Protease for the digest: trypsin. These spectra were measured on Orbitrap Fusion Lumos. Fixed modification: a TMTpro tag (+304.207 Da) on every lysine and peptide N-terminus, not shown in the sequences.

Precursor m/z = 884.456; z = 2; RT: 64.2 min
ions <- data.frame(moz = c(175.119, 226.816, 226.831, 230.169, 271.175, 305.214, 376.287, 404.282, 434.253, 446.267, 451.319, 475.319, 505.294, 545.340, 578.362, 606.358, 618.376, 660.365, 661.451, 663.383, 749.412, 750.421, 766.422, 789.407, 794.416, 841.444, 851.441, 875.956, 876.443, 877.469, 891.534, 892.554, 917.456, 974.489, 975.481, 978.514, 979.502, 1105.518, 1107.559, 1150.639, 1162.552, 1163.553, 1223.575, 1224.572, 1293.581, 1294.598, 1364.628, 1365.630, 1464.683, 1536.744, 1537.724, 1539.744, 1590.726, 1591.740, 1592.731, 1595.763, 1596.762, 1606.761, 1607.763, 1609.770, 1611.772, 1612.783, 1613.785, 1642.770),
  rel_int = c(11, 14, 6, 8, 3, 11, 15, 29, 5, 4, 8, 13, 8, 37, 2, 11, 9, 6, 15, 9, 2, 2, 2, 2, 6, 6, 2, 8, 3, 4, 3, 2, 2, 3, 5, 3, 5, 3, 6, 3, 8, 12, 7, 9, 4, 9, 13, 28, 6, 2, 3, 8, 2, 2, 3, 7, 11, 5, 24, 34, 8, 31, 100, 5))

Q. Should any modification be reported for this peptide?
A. No reportable modification.

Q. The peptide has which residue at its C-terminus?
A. Arginine, written R.

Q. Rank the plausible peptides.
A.
1. VAMGMGQEDVSALR, probability 0.99

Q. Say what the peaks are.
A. y(1) = 175.119, y(2)-NH3 = 271.175, intact tag = 305.214, a(1) = 376.287, b(1) = 404.282, y(4) = 446.267, b(2) = 475.319, y(5) = 545.340, a(3) = 578.362, b(3) = 606.358, y(6) = 660.365, b(4) = 663.383, a(5) = 766.422, y(7) = 789.407, b(5) = 794.416, b(6) = 851.441, y(9) = 974.489, b(7) = 979.502, y(10) = 1105.518, y(11) = 1162.552, b(9) = 1223.575, b(9) 13C = 1224.572, y(12) = 1293.581, y(13) = 1364.628
Probably co-isolated: EAIMQTEPLK (2+, m/z 884.51): y(1) = 451.319, b(2) = 505.294, b(3) = 618.376, y(3) = 661.451, b(4) = 749.412, b(7) = 1107.559, y(7) = 1150.639